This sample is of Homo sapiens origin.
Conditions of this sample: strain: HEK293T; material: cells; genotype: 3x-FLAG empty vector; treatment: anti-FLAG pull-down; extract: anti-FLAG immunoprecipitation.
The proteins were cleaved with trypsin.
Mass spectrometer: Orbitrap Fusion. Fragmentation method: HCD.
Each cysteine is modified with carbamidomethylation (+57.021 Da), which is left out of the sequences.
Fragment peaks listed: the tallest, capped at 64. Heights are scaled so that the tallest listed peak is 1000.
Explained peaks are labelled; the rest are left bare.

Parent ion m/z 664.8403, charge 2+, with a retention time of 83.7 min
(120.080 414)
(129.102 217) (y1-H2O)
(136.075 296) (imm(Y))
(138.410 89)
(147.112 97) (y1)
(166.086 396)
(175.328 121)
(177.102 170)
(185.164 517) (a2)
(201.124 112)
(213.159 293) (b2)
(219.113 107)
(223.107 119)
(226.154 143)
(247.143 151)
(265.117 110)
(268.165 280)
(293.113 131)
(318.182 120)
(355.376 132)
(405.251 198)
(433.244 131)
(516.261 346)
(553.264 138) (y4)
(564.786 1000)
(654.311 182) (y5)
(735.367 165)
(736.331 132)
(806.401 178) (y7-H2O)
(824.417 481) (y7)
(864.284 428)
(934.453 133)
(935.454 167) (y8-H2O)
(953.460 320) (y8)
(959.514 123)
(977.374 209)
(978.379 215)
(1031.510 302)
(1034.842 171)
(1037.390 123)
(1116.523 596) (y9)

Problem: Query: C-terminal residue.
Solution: Lysine, i.e. K.

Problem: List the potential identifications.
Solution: VIYEGLTNYEK (firm)